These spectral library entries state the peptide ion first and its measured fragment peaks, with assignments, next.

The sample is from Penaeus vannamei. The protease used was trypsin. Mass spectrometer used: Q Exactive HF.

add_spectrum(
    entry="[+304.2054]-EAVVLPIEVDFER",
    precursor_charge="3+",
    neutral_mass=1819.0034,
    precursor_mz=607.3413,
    ions=[
    (102.055,1,"immonium E"),
    (136.076,2),
    (143.101,3),
    (145.100,3),
    (158.093,2,"y1-17"),
    (163.111,1),
    (175.119,19,"y1"),
    (183.111,1),
    (183.149,39,"int(LP-28)"),
    (201.181,3),
    (211.144,17,"int(LP)"),
    (215.139,1,"int(IE-28)"),
    (219.191,4),
    (235.107,2),
    (239.095,1),
    (243.135,2,"int(IE)"),
    (249.123,2,"int(FE-28)"),
    (250.151,2),
    (253.080,2),
    (253.150,2),
    (277.118,2,"int(FE)"),
    (287.134,2,"y2-17"),
    (301.422,1),
    (302.683,6),
    (304.161,3,"y2"),
    (305.205,2),
    (326.135,1),
    (340.186,14,"int(PIE)"),
    (352.216,3),
    (416.194,2),
    (433.251,2),
    (434.202,2,"y3-17"),
    (434.255,17,"b1"),
    (439.255,2,"int(PIEV)"),
    (451.159,2),
    (451.230,25,"y3"),
    (451.302,2),
    (477.294,3,"a2"),
    (502.754,7,"y8^2"),
    (504.288,4),
    (505.290,51,"b2"),
    (549.229,2,"y4-17"),
    (554.283,3,"int(PIEVD)"),
    (566.257,10,"y4"),
    (576.365,13,"a3"),
    (603.357,8),
    (604.358,100,"b3"),
    (665.325,20,"y5"),
    (675.434,6,"a4"),
    (681.369,1),
    (702.436,5),
    (703.427,69,"b4"),
    (776.358,4,"y6-18"),
    (777.350,2),
    (788.524,2),
    (794.368,36,"y6"),
    (796.387,4),
    (797.370,2),
    (816.511,14,"b5"),
    (907.452,18,"y7"),
    (986.489,1,"y8-18"),
    (987.494,2),
    (1004.504,66,"y8"),
    (1117.580,5,"y9")
]
)
Probability: 99%

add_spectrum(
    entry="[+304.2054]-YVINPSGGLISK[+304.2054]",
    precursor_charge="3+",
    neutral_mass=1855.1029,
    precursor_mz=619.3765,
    ions=[
    (110.072,7),
    (136.076,8,"immonium Y"),
    (139.087,13),
    (141.093,16),
    (143.101,12),
    (145.099,15),
    (147.110,15),
    (149.117,8),
    (157.097,10),
    (159.092,7),
    (159.104,6),
    (160.087,7),
    (163.111,8),
    (167.081,6),
    (169.133,12),
    (173.128,9),
    (174.131,10),
    (175.119,8),
    (185.092,7),
    (197.129,6),
    (201.123,6),
    (201.182,24),
    (203.184,13),
    (205.191,10),
    (219.193,30),
    (221.194,16),
    (223.201,8),
    (228.134,6,"int(GGL)"),
    (253.078,6),
    (266.150,16),
    (284.165,10),
    (292.686,6),
    (299.135,9,"int(NPS)"),
    (305.208,27),
    (323.220,6),
    (341.213,9),
    (390.297,8),
    (404.275,6),
    (417.291,23),
    (418.292,100),
    (450.313,12),
    (451.314,78,"y1"),
    (468.275,19,"b1"),
    (538.350,48,"y2"),
    (564.399,12),
    (567.343,27,"b2"),
    (574.383,6),
    (583.368,8),
    (584.367,30),
    (591.379,6),
    (601.377,11),
    (602.379,35),
    (651.432,20,"y3"),
    (678.446,6),
    (680.427,17,"b3"),
    (747.464,6),
    (794.471,30,"b4"),
    (798.499,11),
    (861.505,15),
    (867.521,12),
    (878.575,6),
    (885.526,8),
    (1061.615,6),
    (1092.597,15,"b8")
]
)
Probability: 99%